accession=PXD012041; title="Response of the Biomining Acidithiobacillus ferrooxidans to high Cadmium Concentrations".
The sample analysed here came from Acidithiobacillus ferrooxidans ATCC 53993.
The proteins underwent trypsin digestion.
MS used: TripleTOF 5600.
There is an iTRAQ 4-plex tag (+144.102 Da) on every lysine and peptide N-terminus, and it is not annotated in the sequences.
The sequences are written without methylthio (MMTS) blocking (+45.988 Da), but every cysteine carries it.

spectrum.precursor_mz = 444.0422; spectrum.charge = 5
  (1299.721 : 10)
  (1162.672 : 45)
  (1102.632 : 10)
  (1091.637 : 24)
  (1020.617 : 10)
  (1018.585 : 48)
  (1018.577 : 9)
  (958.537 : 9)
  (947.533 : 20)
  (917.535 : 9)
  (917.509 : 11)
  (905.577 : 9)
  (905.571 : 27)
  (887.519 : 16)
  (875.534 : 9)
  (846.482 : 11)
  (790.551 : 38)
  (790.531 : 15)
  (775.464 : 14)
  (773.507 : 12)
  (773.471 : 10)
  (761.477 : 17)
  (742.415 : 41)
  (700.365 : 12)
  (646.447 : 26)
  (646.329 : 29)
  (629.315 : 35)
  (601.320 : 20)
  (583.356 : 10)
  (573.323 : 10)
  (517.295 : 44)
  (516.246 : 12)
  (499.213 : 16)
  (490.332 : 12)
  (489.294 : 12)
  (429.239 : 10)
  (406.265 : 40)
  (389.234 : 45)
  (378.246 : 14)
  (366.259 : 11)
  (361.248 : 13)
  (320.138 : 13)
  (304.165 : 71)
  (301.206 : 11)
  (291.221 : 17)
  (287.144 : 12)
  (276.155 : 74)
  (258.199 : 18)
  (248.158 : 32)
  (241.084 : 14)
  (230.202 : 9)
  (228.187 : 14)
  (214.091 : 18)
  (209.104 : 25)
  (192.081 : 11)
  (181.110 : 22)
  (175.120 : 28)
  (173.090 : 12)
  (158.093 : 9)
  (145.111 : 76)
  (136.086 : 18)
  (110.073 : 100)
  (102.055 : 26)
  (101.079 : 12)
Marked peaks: y1+ +R 175.120; y4+ +KKA 790.551; y5+ +D 905.577; y6+ +D 1020.617; y7+ +A 1091.637; y8+ +A 1162.672; y9+ +H 1299.721; b1+ +M 276.155; b2+ +I 389.234; b3+ +Q 517.295; b4+ +E 646.329; y1-NH3+ 158.093; y8-NH3++ 573.323; b4-NH3+ 629.315; a1+ 248.158; a3+ 489.294; imm E 102.055; imm H 110.073
Candidates, best first:
- MIQEAEAHAADDKKAR, 0.99
Modified residues: only the fixed ones
Monoisotopic mass: 2215.1745 Da
Share of listed intensity explained: 40%
Backbone bonds with an ion: 11 of 15
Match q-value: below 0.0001
Organism: Acidithiobacillus ferrooxidans
Precursor neutral mass: 2215.175 Da